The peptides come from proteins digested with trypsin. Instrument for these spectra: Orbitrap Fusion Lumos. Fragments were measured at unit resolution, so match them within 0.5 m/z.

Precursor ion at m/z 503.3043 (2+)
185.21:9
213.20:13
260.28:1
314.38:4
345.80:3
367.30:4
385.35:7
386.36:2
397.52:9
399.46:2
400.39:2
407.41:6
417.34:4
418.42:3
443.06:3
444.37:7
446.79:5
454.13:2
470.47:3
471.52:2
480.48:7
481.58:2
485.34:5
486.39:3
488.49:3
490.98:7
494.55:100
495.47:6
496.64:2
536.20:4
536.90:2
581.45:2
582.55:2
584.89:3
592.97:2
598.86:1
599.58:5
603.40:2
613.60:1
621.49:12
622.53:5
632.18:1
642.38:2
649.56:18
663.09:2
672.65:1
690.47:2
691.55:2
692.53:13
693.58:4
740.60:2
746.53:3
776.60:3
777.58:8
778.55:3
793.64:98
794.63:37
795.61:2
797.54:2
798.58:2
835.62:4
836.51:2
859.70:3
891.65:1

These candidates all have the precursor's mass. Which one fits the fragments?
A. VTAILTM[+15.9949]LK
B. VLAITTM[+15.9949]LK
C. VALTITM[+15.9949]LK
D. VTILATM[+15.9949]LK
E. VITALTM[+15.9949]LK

VITALTM[+15.9949]LK (E). Count of matched b and y ions: 9 for A, 9 for B, 10 for C, 8 for D and 13 for E.

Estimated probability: 99%
Explained peaks: 494.55 = p-H2O++; 793.64 = y7; 794.63 = y7 isotope; 213.20 = b2; 692.53 = y6; 621.49 = y5; 397.52 = y7++; 185.21 = a2; 385.35 = b4; 480.48 = b5-H2O; 407.41 = y3; 622.53 = y5 isotope; 599.58 = b6; 367.30 = b4-H2O; 314.38 = b3; 693.58 = y6 isotope; 859.70 = b8; 746.53 = b7; 776.60 = y7-NH3; 470.47 = a5; 581.45 = b6-H2O; 603.40 = y5-H2O; 481.58 = b5-H2O isotope; 386.36 = b4 isotope